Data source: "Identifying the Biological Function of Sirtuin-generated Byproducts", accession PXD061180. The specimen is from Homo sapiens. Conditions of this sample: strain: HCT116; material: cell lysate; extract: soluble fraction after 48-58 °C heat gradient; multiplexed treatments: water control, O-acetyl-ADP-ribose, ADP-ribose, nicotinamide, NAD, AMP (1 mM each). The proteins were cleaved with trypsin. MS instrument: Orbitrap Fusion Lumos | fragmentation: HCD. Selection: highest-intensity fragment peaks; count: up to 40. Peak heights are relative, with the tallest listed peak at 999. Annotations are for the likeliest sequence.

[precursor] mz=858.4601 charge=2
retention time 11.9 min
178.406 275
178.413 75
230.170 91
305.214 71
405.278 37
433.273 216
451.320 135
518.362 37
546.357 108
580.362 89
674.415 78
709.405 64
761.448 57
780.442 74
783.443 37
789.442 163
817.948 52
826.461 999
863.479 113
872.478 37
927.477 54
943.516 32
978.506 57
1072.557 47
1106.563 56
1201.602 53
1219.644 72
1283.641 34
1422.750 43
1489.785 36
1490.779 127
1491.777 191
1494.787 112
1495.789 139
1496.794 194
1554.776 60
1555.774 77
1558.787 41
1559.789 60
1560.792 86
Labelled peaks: 305.214: intact tag | 405.278: a1+ | 433.273: b1+ | 451.320: y1+ | 518.362: a2+ | 546.357: b2+ | 580.362: y2+ | 674.415: b3+ | 709.405: y3+ | 761.448: a4+ | 780.442: y4+ | 789.442: b4+ | 826.461: precursor-CH4SO++ | 863.479: y5-CH4SO+ | 872.478: b5-CH4SO+ | 927.477: y5+ | 943.516: b6-CH4SO+ | 978.506: y6-CH4SO+ | 1072.557: b7-CH4SO+ | 1106.563: y7-CH4SO+ | 1201.602: b8-CH4SO+ | 1219.644: y8-CH4SO+ | 1283.641: y8+
Suggested sequence: (tmtpro)-QIQDM(ox)AEEK(tmtpro) (0.99)
Calculated monoisotopic mass: 1714.9057 Da
Intensity explained: 61%
Backbone bonds with an ion: 8 of 8
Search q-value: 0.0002
Protein: ELKS/Rab6-interacting/CAST family member 1 (ERC1, Q8IUD2)
Residues: 544-552
Species: Homo sapiens
Order not shown by the fragments: none